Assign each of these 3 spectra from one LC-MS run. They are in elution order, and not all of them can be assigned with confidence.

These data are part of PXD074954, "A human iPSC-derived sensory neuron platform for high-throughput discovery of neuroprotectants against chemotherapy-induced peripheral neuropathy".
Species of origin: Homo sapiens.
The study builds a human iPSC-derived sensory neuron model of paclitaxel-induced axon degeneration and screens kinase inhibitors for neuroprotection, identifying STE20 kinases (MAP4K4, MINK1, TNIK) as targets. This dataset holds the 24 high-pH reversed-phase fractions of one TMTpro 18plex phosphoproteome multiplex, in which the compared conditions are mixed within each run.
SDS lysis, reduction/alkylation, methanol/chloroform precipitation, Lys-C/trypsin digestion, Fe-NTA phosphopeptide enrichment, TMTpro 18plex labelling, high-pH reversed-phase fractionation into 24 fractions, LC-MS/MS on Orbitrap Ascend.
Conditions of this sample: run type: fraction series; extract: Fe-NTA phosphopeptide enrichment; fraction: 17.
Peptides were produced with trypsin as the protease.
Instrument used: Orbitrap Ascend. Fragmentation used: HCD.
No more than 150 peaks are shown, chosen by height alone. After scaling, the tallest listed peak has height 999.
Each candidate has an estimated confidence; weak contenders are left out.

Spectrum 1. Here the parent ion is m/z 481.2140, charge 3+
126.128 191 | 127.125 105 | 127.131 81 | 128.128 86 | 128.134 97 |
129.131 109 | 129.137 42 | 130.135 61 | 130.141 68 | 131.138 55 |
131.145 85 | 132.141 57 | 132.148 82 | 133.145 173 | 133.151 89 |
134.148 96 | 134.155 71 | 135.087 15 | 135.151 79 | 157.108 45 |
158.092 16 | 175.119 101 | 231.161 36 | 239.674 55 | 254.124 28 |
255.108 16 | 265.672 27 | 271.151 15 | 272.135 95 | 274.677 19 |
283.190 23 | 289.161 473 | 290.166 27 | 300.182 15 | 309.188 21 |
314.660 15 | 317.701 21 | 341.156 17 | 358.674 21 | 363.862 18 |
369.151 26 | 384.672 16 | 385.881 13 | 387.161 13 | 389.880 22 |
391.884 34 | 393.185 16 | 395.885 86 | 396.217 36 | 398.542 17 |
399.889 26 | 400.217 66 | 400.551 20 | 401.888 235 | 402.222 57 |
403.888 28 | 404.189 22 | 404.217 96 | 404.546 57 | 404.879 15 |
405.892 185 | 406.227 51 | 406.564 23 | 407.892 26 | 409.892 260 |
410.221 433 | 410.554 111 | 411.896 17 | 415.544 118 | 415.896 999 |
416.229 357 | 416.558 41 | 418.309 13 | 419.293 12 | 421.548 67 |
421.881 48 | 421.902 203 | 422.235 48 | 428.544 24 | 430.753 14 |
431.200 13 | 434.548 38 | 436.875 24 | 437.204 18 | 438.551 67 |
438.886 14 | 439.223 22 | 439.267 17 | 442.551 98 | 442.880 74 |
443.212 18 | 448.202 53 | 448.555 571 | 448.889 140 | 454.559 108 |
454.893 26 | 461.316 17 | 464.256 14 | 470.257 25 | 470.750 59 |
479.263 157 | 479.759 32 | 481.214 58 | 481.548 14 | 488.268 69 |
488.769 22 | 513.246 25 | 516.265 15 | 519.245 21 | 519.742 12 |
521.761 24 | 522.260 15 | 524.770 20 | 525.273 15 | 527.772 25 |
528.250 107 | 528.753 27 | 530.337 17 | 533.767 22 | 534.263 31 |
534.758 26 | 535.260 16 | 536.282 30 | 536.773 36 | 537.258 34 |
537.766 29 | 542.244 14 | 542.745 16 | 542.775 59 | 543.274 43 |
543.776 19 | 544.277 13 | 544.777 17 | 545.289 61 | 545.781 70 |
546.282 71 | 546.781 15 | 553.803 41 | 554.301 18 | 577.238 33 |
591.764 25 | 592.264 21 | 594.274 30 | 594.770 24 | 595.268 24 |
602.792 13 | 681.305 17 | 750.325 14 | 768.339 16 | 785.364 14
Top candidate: (+304.21)-RS(+79.97)SS(+79.97)RDNR - fair, 65%; (+304.21)-RS(+79.97)S(+79.97)SRDNR - speculative, 30%
The site of the modification is ambiguous.
Source protein: Protein SON (SON, P18583)
Fragment assignments (best match): reporter ion at 126.13, reporter ion at 127.13, reporter ion at 127.13, reporter ion at 128.13, reporter ion at 128.13, reporter ion at 129.13, reporter ion at 129.14, reporter ion at 130.14, reporter ion at 130.14, reporter ion at 131.14, reporter ion at 131.15, reporter ion at 132.14, reporter ion at 132.15, reporter ion at 133.15, reporter ion at 133.15, reporter ion at 134.15, reporter ion at 134.16, reporter ion at 135.15, y1-H2O at 157.11, y1-NH3 at 158.09, y1 at 175.12, b1²⁺ at 231.16, b2-H3PO4²⁺ at 265.67, y2-H2O at 271.15, y2-NH3 at 272.14, y2 at 289.16, y2+i at 290.17, b3-H3PO4²⁺ at 309.19, b2²⁺ at 314.66, y6-H3PO4²⁺ at 358.67, y3-NH3 at 387.16, y3 at 404.19, p-H3PO4³⁺ at 448.56, p-H3PO4³⁺+i at 448.89, b1 at 461.32, p³⁺ at 481.21, p³⁺+i at 481.55, b6-H3PO4²⁺ at 528.25, b6-H3PO4²⁺+i at 528.75, b2-H3PO4 at 530.34, b6²⁺ at 577.24

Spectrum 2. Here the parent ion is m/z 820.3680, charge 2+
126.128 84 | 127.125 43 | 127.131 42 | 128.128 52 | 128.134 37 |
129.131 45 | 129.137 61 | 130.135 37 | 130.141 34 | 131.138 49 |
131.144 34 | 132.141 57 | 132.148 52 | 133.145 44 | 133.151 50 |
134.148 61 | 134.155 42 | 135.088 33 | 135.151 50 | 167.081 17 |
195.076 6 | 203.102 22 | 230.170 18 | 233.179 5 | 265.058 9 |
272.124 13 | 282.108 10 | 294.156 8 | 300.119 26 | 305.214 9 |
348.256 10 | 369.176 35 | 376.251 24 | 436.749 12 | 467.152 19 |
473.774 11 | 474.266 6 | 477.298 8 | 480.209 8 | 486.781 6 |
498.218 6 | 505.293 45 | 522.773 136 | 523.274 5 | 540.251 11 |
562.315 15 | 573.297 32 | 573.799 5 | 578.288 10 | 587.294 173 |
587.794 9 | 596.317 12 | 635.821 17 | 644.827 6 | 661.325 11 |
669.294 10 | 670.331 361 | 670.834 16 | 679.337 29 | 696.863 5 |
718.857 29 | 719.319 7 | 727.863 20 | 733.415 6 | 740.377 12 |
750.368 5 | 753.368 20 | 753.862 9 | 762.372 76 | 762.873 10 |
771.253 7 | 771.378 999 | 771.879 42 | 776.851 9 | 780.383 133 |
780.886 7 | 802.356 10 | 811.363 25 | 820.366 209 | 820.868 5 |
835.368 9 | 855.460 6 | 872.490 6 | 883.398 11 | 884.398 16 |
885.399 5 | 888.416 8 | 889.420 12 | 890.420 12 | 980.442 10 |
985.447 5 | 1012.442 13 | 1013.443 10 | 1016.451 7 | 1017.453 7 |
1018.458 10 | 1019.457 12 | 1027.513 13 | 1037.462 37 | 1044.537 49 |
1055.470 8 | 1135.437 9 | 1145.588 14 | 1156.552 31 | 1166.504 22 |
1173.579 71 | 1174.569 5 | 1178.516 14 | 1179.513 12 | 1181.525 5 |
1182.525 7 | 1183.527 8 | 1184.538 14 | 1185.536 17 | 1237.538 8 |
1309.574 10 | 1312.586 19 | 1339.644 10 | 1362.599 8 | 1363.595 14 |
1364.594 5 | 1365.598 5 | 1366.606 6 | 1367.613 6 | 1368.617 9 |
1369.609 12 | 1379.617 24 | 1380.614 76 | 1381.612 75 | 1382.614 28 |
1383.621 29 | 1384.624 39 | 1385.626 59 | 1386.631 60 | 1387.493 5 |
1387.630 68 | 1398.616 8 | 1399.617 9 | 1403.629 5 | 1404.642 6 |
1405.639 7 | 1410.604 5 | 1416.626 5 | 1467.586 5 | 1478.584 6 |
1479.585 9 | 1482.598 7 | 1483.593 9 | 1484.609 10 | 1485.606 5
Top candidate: (+304.21)-AEGPGRGDEPS(+79.97)PS - firm, 99%
PTMs: a TMTpro tag on the N-terminus and phosphorylation on S11; Elemental formula: C58[13C]7H104N17[15N]2O28P; Calculated mass: 1638.7211 Da; Explained intensity: 70%; Source protein: ATPase family AAA domain-containing protein 3A (ATAD3A, Q9NVI7)
Fragment assignments: reporter ion at 126.13, reporter ion at 127.13, reporter ion at 127.13, reporter ion at 128.13, reporter ion at 128.13, reporter ion at 129.13, reporter ion at 129.14, reporter ion at 130.14, reporter ion at 130.14, reporter ion at 131.14, reporter ion at 131.14, reporter ion at 132.14, reporter ion at 132.15, reporter ion at 133.15, reporter ion at 133.15, reporter ion at 134.15, reporter ion at 134.16, reporter ion at 135.15, y2 at 203.10, int. PS(+79.97) at 265.06, y3-H3PO4 at 272.12, tag ion at 305.21, a1 at 348.26, y4-H3PO4 at 369.18, b1 at 376.25, b6²⁺ at 436.75, y4 at 467.15, a2 at 477.30, y5-H3PO4 at 498.22, b2 at 505.29, b8²⁺ at 522.77, b8²⁺+i at 523.27, b3 at 562.32, b9-H2O²⁺ at 578.29, b9²⁺ at 587.29, b9²⁺+i at 587.79, b10²⁺ at 635.82, b11-H3PO4²⁺ at 670.33, b11-H3PO4²⁺+i at 670.83, b12-H3PO4²⁺ at 718.86, b11²⁺ at 719.32, p-H3PO4²⁺ at 771.38, p-H3PO4²⁺+i at 771.88, p-H2O²⁺ at 811.36, p²⁺ at 820.37, p²⁺+i at 820.87, b6-NH3 at 855.46, b6 at 872.49, y10-H3PO4 at 980.44, b8-NH3 at 1027.51, y11-H3PO4 at 1037.46, b8 at 1044.54, y11 at 1135.44, a9 at 1145.59, b9-NH3 at 1156.55, y12-H3PO4 at 1166.50, b9 at 1173.58, b11-H3PO4 at 1339.64

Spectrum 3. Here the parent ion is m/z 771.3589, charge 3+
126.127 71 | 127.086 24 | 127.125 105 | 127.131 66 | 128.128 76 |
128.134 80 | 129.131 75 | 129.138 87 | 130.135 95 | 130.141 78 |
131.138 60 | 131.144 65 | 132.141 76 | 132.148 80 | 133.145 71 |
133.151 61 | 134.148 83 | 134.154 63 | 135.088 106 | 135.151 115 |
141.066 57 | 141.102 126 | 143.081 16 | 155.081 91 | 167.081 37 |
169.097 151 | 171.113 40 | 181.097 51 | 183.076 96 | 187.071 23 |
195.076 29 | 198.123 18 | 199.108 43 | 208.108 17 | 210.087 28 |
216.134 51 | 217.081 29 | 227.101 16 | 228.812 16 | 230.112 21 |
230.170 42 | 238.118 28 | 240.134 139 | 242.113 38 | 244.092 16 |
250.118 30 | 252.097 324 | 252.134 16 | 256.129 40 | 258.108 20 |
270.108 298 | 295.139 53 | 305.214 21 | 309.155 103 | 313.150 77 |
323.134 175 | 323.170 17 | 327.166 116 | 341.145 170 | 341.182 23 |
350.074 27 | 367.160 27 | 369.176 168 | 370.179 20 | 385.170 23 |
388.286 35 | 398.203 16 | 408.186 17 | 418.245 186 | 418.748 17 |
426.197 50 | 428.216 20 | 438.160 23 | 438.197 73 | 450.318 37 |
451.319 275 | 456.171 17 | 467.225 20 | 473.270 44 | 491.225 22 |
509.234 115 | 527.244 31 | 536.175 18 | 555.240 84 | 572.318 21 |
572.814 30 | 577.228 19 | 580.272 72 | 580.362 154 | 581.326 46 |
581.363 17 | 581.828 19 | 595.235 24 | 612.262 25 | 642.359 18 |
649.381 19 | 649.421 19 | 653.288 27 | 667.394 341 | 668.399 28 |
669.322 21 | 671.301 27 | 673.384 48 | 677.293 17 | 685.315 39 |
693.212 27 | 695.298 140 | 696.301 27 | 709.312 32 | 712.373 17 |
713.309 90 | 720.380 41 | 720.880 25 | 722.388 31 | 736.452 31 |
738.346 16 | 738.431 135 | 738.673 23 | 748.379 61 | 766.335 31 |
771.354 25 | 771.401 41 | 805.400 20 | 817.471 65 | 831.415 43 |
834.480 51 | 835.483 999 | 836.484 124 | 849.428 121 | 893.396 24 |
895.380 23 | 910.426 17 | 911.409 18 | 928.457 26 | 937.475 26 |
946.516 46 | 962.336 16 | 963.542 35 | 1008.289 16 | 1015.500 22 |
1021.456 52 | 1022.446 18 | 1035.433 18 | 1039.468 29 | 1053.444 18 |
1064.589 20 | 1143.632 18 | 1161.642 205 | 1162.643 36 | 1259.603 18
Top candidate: (+42.01)-SAS(+79.97)APAAEGEGTPTQPASEK(+304.21) - tentative, 50%; (+42.01)-S(+79.97)ASAPAAEGEGTPTQPASEK(+304.21) - tentative, 50%
The site of the modification is ambiguous.
Source protein: Protein DEK (DEK, P35659)
Fragment assignments (best match): reporter ion at 126.13, reporter ion at 127.13, reporter ion at 127.13, reporter ion at 128.13, reporter ion at 128.13, reporter ion at 129.13, reporter ion at 129.14, reporter ion at 130.14, reporter ion at 130.14, reporter ion at 131.14, reporter ion at 131.14, reporter ion at 132.14, reporter ion at 132.15, reporter ion at 133.15, reporter ion at 133.15, reporter ion at 134.15, reporter ion at 134.15, reporter ion at 135.15, int. AP-CO at 141.10, int. AA at 143.08, int. AP at 169.10, int. TP-CO at 171.11, int. TP-H2O at 181.10, b2-H2O at 183.08, int. EG at 187.07, int. TP at 199.11, int. SE at 217.08, int. TQ at 230.11, int. GTP-H2O at 238.12, int. APA at 240.13, int. GEG at 244.09, int. GTP at 256.13, int. AEG at 258.11, b3-H3PO4 at 270.11, tag ion at 305.21, int. PTQ-H2O at 309.16, int. PTQ at 327.17, b4-H3PO4 at 341.15, b3-H2O at 350.07, int. PAAE at 369.18, int. PAAE+i at 370.18, int. EGTP at 385.17, int. TQPA at 398.20, y5²⁺ at 418.25, y5²⁺+i at 418.75, int. PAAEG at 426.20, int. TPTQ at 428.22, b5-H3PO4 at 438.20, y1 at 451.32, y6-H2O²⁺ at 473.27, b6-H3PO4 at 509.23, b5 at 536.18, int. PAAEGE at 555.24, y8-H2O²⁺ at 572.32, y8-NH3²⁺ at 572.81, b7-H3PO4 at 580.27, y2 at 580.36, y8²⁺ at 581.33, y2+i at 581.36, y8²⁺+i at 581.83, y3-H2O at 649.38, y3 at 667.39, y3+i at 668.40, b8-H3PO4 at 709.31, y4 at 738.43, b9-H3PO4 at 766.34, p³⁺ at 771.35, y5-H2O at 817.47, y5 at 835.48, y5+i at 836.48, b10-H3PO4 at 895.38, y16²⁺ at 937.48, y6-NH3 at 946.52, y6 at 963.54, b12-H3PO4 at 1053.44, y7 at 1064.59, y8-H2O at 1143.63, y8 at 1161.64, y8+i at 1162.64